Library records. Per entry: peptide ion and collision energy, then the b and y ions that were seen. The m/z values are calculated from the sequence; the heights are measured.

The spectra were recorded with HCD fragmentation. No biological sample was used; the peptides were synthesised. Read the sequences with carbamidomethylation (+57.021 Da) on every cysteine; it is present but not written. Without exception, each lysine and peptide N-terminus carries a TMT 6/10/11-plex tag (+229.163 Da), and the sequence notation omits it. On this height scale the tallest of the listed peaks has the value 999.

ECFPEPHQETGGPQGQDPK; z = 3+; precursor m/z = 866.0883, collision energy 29
• [359.213] 40 <b1>
• [376.276] 40 <y1>
• [473.328] 999 <y2>
• [499.777] 60 <y7²⁺>
• [519.243] 60 <b2>
• [528.288] 20 <y8²⁺>
• [563.763] 120 <b7²⁺>
• [588.355] 80 <y3>
• [627.792] 140 <b8²⁺>
• [666.312] 160 <b3>
• [692.314] 150 <b9²⁺>
• [716.414] 30 <y4>
• [735.873] 10 <y12²⁺>
• [742.838] 60 <b10²⁺>
• [763.365] 30 <b4>
• [771.348] 60 <b11²⁺>
• [773.435] 110 <y5>
• [799.859] 110 <b12²⁺>
• [804.402] 20 <y13²⁺>
• [848.385] 20 <b13²⁺>
• [852.929] 140 <y14²⁺>
• [892.407] 569 <b5>
• [901.494] 20 <y6>
• [912.415] 50 <b14²⁺>
• [940.925] 20 <b15²⁺>
• [965.976] 20 <y16²⁺>
• [989.460] 40 <b6>
• [998.547] 100 <y7>
• [1004.955] 30 <b16²⁺>
• [1055.568] 70 <y8>
• [1062.468] 150 <b17²⁺>
• [1112.590] 110 <y9>
• [1126.519] 90 <b7>
• [1213.637] 80 <y10>
• [1254.578] 20 <b8>
• [1342.680] 60 <y11>
• [1383.620] 20 <b9>
• [1470.739] 30 <y12>
• [1541.689] 10 <b11>
• [1598.711] 20 <b12>

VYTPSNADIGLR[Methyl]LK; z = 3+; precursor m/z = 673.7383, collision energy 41
• [329.239] 609 <b1>
• [330.242] 60 <y3²⁺>
• [376.276] 320 <y1>
• [415.295] 70 <y5²⁺>
• [471.837] 999 <y6²⁺>
• [489.360] 390 <y2>
• [492.302] 410 <b2>
• [529.350] 40 <y7²⁺>
• [564.869] 20 <y8²⁺>
• [593.350] 529 <b3>
• [621.890] 20 <y9²⁺>
• [665.406] 30 <y10²⁺>
• [713.933] 539 <y11²⁺>
• [764.456] 130 <y12²⁺>
• [777.434] 90 <b5>
• [829.582] 40 <y5>
• [845.988] 120 <y13²⁺>
• [891.477] 70 <b6>
• [942.666] 100 <y6>
• [962.514] 30 <b7>
• [1057.693] 50 <y7>
• [1077.541] 270 <b8>
• [1128.730] 30 <y8>
• [1242.773] 20 <y9>
• [1247.647] 30 <b10>
• [1329.805] 40 <y10>
• [1426.858] 180 <y11>
• [1527.906] 10 <y12>

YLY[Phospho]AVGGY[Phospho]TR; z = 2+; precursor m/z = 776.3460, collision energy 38
• [175.119] 619 <y1>
• [276.167] 160 <y2>
• [393.234] 999 <b1>
• [506.318] 470 <b2>
• [519.196] 80 <y3>
• [576.218] 150 <y4>
• [633.239] 619 <y5>
• [732.308] 190 <y6>
• [749.347] 320 <b3>
• [803.345] 300 <y7>
• [820.384] 500 <b4>
• [919.453] 320 <b5>
• [976.474] 120 <b6>
• [1033.496] 110 <b7>
• [1046.374] 140 <y8>
• [1159.458] 160 <y9>
• [1276.525] 40 <b8>

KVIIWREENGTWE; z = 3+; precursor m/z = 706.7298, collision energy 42
• [148.060] 380 <y1>
• [294.218] 703 <b1²⁺>
• [334.140] 239 <y2>
• [343.752] 830 <b2²⁺>
• [400.294] 999 <b3²⁺>
• [456.836] 661 <b4²⁺>
• [549.876] 267 <b5²⁺>
• [587.428] 450 <b1>
• [627.926] 113 <b6²⁺>
• [686.497] 253 <b2>
• [756.969] 113 <b8²⁺>
• [799.581] 310 <b3>
• [813.990] 127 <b9²⁺>
• [842.501] 183 <b10²⁺>
• [893.025] 56 <b11²⁺>
• [912.665] 225 <b4>
• [1098.744] 42 <b5>
• [1206.517] 70 <y9>
• [1319.601] 113 <y10>

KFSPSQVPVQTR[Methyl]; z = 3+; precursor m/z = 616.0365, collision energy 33
• [189.135] 230 <y1>
• [290.182] 20 <y2>
• [294.218] 60 <b1²⁺>
• [307.685] 140 <y5²⁺>
• [357.219] 10 <y6²⁺>
• [367.752] 90 <b2²⁺>
• [411.268] 500 <b3²⁺>
• [418.241] 40 <y3>
• [503.310] 130 <b5²⁺>
• [513.291] 40 <y9²⁺>
• [517.309] 40 <y4>
• [567.340] 799 <b6²⁺>
• [587.428] 30 <b1>
• [614.362] 739 <y5>
• [616.874] 999 <b7²⁺>
• [665.400] 30 <b8²⁺>
• [713.430] 100 <y6>
• [714.934] 90 <b9²⁺>
• [734.497] 20 <b2>
• [778.964] 40 <b10²⁺>
• [821.529] 40 <b3>
• [829.488] 40 <b11²⁺>
• [841.489] 40 <y7>
• [928.521] 40 <y8>
• [1025.574] 130 <y9>
• [1112.606] 30 <y10>
• [1133.672] 30 <b6>
• [1232.740] 40 <b7>
• [1259.674] 20 <y11>

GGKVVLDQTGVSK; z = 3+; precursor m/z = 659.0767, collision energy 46
• [287.192] 120 <b1>
• [344.213] 110 <b2>
• [351.239] 290 <b3²⁺>
• [376.276] 450 <y1>
• [400.773] 529 <b4²⁺>
• [450.308] 509 <b5²⁺>
• [463.308] 869 <y2>
• [506.850] 180 <b6²⁺>
• [562.376] 150 <y3>
• [564.363] 999 <b7²⁺>
• [619.398] 450 <y4>
• [628.392] 170 <b8²⁺>
• [678.916] 60 <b9²⁺>
• [701.471] 260 <b3>
• [707.427] 70 <b10²⁺>
• [720.445] 250 <y5>
• [800.539] 180 <b4>
• [848.504] 140 <y6>
• [899.608] 140 <b5>
• [963.531] 100 <y7>
• [1012.692] 40 <b6>
• [1076.615] 50 <y8>
• [1127.719] 140 <b7>
• [1175.683] 20 <y9>
• [1255.777] 30 <b8>

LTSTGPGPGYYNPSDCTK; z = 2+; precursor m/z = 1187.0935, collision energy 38
• [343.254] 919 <b1>
• [376.276] 639 <y1>
• [444.302] 619 <b2>
• [477.323] 300 <y2>
• [531.334] 519 <b3>
• [632.382] 490 <b4>
• [637.354] 979 <y3>
• [689.403] 579 <b5>
• [717.332] 20 <y10²⁺>
• [752.381] 190 <y4>
• [765.858] 50 <y11²⁺>
• [786.456] 40 <b6>
• [794.369] 10 <y12²⁺>
• [839.413] 90 <y5>
• [842.896] 80 <y13²⁺>
• [843.477] 290 <b7>
• [871.406] 30 <y14²⁺>
• [936.466] 999 <y6>
• [940.530] 10 <b8>
• [997.552] 110 <b9>
• [1050.509] 260 <y7>
• [1160.615] 120 <b10>
• [1213.572] 150 <y8>
• [1323.678] 50 <b11>
• [1376.635] 40 <y9>
• [1433.657] 20 <y10>
• [1437.721] 90 <b12>
• [1530.710] 50 <y11>
• [1587.731] 20 <y12>
• [1684.784] 20 <y13>